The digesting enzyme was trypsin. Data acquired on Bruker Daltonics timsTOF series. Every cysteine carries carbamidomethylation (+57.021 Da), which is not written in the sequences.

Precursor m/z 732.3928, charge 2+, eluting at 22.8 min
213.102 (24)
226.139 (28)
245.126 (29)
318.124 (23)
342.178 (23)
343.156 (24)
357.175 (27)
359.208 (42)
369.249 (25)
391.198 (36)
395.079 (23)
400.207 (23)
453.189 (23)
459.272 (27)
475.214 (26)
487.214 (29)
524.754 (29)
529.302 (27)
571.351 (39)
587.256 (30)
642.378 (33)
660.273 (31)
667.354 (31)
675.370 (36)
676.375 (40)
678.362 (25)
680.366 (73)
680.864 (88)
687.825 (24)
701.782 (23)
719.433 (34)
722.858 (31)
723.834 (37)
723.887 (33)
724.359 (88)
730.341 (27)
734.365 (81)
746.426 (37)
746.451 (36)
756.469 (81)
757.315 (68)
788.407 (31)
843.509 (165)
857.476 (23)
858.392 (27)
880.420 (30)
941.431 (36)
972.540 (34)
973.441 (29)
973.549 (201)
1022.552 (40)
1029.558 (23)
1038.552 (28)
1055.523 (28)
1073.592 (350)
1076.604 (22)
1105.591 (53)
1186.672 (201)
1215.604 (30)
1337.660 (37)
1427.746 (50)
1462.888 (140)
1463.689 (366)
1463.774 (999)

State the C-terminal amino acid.
Arginine [R].

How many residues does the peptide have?
The peptide has 13 residues.

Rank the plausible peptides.
NYITESGKIVPSR
Match confidence: 99%

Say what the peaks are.
y3 +PSR 359.208, y5 +IV 571.351, y7 +GK 756.469, y8 +S 843.509, y9 +E 972.540, y10 +T 1073.592, y11 +I 1186.672, y12²⁺ +Y 675.370, b3 +NYI 391.198, b10 1105.591, y2-NH3 245.126, y3-NH3 342.178, b4-NH3 475.214, prec-NH3²⁺ 723.887, prec 1463.774

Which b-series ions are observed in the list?
b3 and b10.